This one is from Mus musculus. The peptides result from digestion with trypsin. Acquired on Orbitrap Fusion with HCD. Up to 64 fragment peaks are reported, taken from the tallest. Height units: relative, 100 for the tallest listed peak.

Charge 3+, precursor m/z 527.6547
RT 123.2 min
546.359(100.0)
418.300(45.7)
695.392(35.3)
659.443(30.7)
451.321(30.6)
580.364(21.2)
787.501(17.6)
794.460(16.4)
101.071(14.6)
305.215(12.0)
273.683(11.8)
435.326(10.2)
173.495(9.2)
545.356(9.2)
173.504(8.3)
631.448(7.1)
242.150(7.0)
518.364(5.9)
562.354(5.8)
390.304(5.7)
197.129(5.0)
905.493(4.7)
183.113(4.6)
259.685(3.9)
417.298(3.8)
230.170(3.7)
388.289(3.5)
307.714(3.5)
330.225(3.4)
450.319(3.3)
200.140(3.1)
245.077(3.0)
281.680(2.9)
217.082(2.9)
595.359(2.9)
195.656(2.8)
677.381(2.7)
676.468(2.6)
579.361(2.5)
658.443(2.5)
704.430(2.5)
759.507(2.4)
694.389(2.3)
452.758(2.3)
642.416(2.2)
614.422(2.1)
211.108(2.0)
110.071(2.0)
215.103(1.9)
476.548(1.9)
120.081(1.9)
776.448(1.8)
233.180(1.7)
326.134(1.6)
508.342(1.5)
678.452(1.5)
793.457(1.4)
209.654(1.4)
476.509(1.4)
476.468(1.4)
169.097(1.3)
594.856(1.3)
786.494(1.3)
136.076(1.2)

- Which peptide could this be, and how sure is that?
  #1 (tmtpro)-LQIQVDEK(tmtpro) 0.99

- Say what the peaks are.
  101.071,Imm-Q
215.103,int VD
217.082,int DE-CO
242.150,int QI
245.077,int DE
281.680,y2-H2O++
305.215,cleaved tag
390.304,a1
418.300,b1
451.321,y1
452.758,y5-H2O++
518.364,a2
546.359,b2
562.354,y2-H2O
580.364,y2
631.448,a3
642.416,b3-NH3
659.443,b3
677.381,y3-H2O
695.392,y3
759.507,a4
776.448,y4-H2O
787.501,b4
794.460,y4
905.493,y5-NH3

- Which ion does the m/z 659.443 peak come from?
  The signal at m/z 659.443 corresponds to b3, namely the first 3 residues (LQI), charge 1+.

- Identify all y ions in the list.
  y1, y2, y3 and y4.

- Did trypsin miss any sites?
  No, none.